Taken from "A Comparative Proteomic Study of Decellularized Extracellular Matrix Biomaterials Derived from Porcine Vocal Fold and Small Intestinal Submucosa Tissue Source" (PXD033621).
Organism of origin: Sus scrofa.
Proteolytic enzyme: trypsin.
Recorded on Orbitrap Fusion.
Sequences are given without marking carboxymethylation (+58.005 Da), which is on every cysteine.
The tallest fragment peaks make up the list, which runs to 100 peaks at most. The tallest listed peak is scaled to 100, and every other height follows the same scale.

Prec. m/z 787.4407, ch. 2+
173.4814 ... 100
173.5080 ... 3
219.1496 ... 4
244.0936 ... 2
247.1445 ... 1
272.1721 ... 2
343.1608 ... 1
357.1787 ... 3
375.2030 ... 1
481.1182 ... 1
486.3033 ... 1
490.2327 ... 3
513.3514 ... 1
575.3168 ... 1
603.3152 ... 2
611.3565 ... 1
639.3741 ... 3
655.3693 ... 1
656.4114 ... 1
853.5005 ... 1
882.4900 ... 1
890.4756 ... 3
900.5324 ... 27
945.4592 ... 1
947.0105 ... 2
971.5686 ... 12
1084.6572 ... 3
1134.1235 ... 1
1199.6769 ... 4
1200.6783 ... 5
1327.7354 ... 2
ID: FVQDLAPFAVTLPR
How sure: very strong, 99%
Molecular formula: C75H116N18O19
Theoretical neutral mass: 1572.8664 Da
Mass error: +0.3 ppm
Bonds covered: 8 of 13
Fragment annotation: y2 272.1721; y4 486.3033; y6 656.4114; y8 900.5324; y9 971.5686; y10 1084.6572; y11 1199.6769; y12 1327.7354; b2 247.1445; b3 375.2030; b4 490.2327; b5 603.3152; y12-H2O^2 655.3693; a2 219.1496; a5 575.3168; internal VQD 343.1608; internal QDL 357.1787; y11 iso1 1200.6783